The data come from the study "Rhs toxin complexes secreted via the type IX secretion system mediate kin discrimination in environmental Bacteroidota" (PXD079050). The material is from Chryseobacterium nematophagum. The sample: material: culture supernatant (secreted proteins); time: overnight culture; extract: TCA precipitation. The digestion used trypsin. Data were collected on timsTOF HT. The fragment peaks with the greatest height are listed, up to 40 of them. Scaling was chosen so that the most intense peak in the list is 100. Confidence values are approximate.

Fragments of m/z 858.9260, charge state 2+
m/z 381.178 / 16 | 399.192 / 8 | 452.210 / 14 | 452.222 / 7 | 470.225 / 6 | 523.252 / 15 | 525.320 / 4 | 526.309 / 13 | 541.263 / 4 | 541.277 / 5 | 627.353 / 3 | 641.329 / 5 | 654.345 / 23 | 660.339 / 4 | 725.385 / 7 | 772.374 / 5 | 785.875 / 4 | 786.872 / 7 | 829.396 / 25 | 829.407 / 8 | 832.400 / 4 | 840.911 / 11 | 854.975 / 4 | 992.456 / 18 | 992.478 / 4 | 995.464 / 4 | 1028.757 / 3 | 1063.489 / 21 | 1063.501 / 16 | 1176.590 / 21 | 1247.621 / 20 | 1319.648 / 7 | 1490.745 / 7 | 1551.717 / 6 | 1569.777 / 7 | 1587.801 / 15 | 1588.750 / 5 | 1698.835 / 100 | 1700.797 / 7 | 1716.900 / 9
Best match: EPTAAALAYGMDKNHK [99%]
PTMs: none
Theoretical neutral mass: 1715.8301 Da
Mass error: +4.3 ppm
Share of listed intensity explained: 54%
Protein: Chaperone protein DnaK (dnaK, A0A3M7LBM4)
Residues: 169-184
Protein's organism: Chryseobacterium nematophagum
Residues whose order the peaks leave open: T3-A4, N14-H15
Explained peaks:
* 381.178 = b4-H2O
* 399.192 = b4
* 452.210 = b5-H2O
* 470.225 = b5
* 523.252 = b6-H2O
* 526.309 = y4
* 541.263 = b6
* 641.329 = y5
* 654.345 = b7
* 725.385 = b8
* 772.374 = y6
* 785.875 = b15²⁺
* 829.396 = y7
* 992.456 = y8
* 1063.501 = y9
* 1176.590 = y10
* 1247.621 = y11
* 1319.648 = b13
* 1490.745 = y14
* 1569.777 = y15-H2O
* 1587.801 = y15